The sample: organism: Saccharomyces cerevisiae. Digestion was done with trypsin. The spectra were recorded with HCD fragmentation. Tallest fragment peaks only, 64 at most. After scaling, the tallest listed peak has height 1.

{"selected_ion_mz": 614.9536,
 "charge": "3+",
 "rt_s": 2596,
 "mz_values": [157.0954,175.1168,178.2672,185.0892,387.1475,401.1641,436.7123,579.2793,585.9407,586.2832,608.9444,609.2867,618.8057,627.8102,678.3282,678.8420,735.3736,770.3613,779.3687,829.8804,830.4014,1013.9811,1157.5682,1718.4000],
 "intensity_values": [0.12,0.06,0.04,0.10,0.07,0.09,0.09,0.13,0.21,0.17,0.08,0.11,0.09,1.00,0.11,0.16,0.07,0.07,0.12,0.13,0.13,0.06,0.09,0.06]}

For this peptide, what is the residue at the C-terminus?
Arginine [R].

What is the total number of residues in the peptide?
It has 17 residues.

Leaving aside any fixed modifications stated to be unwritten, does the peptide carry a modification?
No, there is none to report.

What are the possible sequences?
SPTDSTPPSTHTEDSKR
Confidence: almost certain
Runners-up: nothing close

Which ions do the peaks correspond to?
y1+ +R = 175.1168, y6+ = 735.3736, y7++ +H = 436.7123, y10+ +PST = 1157.5682, y10++ = 579.2793, y11++ +P = 627.8102, y12++ +T = 678.3282, y14++ +DS = 779.3687, y15++ +T = 829.8804, y16+++ +P = 585.9407, b2+ +SP = 185.0892, b4+ +TD = 401.1641, y11-H2O++ = 618.8057, y14-H2O++ = 770.3613, a2+ = 157.0954, prec-H2O+++ = 608.9444, prec-NH3+++ = 609.2867